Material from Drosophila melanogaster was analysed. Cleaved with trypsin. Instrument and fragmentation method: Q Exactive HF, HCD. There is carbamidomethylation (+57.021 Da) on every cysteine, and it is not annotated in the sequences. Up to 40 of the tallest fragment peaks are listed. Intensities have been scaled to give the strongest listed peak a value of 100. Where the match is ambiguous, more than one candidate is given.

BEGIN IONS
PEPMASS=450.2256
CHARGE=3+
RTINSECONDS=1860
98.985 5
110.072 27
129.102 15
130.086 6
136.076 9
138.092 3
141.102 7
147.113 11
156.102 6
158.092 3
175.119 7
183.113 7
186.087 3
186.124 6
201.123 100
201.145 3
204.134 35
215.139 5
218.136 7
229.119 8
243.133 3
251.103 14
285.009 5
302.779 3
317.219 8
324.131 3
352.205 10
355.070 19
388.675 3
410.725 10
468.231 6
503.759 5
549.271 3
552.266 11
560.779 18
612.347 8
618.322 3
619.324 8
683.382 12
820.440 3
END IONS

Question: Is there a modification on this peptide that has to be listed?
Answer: No, none to report.

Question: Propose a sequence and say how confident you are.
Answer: DLNADHAASHLGK (0.99)

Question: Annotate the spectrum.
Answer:
- a(2), 201.123
- y(2), 204.134
- Imm-H, 110.072
- y(11) 2+, 560.779
- y(1)-H2O, 129.102
- y(7), 683.382
- y(1), 147.113
- y(11)-NH3 2+, 552.266
- y(8) 2+, 410.725
- y(6), 612.347
- b(2), 229.119
- y(3), 317.219
- y(1)-NH3, 130.086
- y(2)-H2O, 186.124
- y(10) 2+, 503.759
- int. NA, 186.087
- int. NA-CO, 158.092
- y(8), 820.440
- int. ADH, 324.131